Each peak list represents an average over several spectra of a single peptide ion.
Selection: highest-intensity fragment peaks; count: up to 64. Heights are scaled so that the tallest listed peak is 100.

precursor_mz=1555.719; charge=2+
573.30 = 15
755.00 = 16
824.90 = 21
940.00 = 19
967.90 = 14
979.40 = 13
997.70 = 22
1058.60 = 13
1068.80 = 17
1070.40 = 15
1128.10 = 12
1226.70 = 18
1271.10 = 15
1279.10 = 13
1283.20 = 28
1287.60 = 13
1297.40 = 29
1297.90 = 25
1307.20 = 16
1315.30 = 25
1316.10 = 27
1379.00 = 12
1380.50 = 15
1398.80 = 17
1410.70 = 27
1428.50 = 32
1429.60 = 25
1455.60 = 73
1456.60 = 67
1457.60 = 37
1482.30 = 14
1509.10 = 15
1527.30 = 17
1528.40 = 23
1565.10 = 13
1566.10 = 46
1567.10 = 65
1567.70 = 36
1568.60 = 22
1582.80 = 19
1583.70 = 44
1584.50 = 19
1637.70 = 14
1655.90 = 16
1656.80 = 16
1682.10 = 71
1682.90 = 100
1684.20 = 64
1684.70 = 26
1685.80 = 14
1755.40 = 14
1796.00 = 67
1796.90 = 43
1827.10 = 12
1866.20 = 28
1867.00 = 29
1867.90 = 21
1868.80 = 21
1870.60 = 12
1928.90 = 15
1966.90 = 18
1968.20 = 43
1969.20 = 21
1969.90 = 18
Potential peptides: {"LEQEFGEYFTAIVQGDTLEDIYNQC[+57.0215]K": "probable, 90%"}
Calculated monoisotopic mass: 3109.4226 Da
Matched intensity: 40%
Backbone bonds with an ion: 7 of 25
Organism: Rattus norvegicus
Annotated peaks: b(8)-NH3 at 979.40, b(10)-H2O at 1226.70, a(11) at 1287.60, y(11) at 1398.80, b(12)-H2O at 1410.70, b(12) at 1428.50, b(12) 13C at 1429.60, y(12) at 1455.60, y(12) 13C at 1456.60, y(13) at 1583.70, y(13) 13C at 1584.50, b(14)-H2O at 1637.70, b(14) at 1655.90, b(14) 13C at 1656.80, y(14) at 1682.90, y(15) at 1796.00, y(15) 13C at 1796.90, b(17) at 1928.90, y(17) at 1968.20, y(17) 13C at 1969.20

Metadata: Sample species: Rattus norvegicus. Fragment ions were generated by CID. Fragment tolerance: 0.5 m/z.